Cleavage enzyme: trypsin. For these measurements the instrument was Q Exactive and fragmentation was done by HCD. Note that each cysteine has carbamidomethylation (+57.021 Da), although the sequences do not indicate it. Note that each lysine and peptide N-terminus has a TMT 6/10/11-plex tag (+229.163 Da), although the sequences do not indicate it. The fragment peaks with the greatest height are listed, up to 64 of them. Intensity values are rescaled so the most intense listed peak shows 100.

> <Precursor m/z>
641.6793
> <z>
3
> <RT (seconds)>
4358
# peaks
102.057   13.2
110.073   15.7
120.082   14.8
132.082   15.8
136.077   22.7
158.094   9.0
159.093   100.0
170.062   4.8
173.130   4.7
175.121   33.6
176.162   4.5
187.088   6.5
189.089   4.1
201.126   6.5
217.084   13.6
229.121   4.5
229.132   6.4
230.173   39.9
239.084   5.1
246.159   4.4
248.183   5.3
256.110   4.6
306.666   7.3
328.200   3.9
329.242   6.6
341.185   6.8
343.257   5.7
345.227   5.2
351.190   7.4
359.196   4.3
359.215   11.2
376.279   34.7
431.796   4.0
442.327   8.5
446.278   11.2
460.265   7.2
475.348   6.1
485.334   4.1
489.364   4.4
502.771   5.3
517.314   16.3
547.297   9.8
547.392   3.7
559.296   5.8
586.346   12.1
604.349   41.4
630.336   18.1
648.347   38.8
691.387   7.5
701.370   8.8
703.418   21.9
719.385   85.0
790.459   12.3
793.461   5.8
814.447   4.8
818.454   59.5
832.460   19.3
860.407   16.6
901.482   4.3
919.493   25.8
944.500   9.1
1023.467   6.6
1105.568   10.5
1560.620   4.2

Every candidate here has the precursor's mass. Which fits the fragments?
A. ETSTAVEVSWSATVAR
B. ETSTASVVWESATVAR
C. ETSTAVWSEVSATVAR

Pick C, ETSTAVWSEVSATVAR.

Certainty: 99%
Fragment ions:
175.121  y1
246.159  y2
345.227  y3
446.278  y4
517.314  y5
604.349  y6
703.418  y7
832.460  y8
919.493  y9
1105.568  y10
359.215  b1
460.265  b2
547.297  b3
648.347  b4
719.385  b5
818.454  b6
158.094  y1-NH3
229.132  y2-NH3
328.200  y3-NH3
814.447  y8-H2O
901.482  y9-H2O
630.336  b4-H2O
701.370  b5-H2O
691.387  a5
790.459  a6
173.130  internal-TV-CO
189.089  internal-TS
201.126  internal-TV
217.084  internal-SE
229.121  internal-EV
359.196  internal-STAV
102.057  imm. E
159.093  imm. W
230.173  whole tag